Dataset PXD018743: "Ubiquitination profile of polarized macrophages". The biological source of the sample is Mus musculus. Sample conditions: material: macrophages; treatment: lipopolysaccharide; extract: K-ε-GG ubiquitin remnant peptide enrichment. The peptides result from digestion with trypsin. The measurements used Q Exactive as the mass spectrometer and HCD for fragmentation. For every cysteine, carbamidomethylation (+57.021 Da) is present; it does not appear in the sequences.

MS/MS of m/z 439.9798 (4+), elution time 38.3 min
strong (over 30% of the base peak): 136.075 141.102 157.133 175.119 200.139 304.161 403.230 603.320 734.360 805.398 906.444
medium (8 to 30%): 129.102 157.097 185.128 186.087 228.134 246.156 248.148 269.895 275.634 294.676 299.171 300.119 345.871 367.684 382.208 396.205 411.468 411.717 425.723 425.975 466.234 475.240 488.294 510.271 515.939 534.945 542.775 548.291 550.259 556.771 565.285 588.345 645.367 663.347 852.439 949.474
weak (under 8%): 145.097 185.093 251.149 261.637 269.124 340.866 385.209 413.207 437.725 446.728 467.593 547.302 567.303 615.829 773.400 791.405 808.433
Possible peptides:
1) PSDLHLQTGYK[+114.0429]VER: 0.99
Modifications: a diglycine remnant of ubiquitin on K11
Molecular formula: C76H121N23O25
Mass error: -0.2 ppm
Bond coverage: 12 of 13
Protein: DNA-directed RNA polymerase II subunit RPB1 (Polr2a, P08775)
Location: 435-448
Organism: Mus musculus
Precursor neutral mass: 1755.890 Da
Interpreted peaks:
| m/z | ion |
|---|---|
| 136.075 | imm(Y) |
| 157.097 | a2 |
| 175.119 | y1 |
| 185.093 | b2 |
| 275.634 | b5^2+ |
| 300.119 | b3 |
| 304.161 | y2 |
| 385.209 | a4 |
| 396.205 | b7^2+ |
| 403.230 | y3 |
| 413.207 | b4 |
| 437.725 | b8-H2O^2+ |
| 446.728 | b8^2+ |
| 466.234 | b9-H2O^2+ |
| 475.240 | b9^2+ |
| 550.259 | b5 |
| 556.771 | b10^2+ |
| 645.367 | y4 |
| 663.347 | b6 |
| 773.400 | b7-H2O |
| 791.405 | b7 |
| 808.433 | y5 |
| 949.474 | b9 |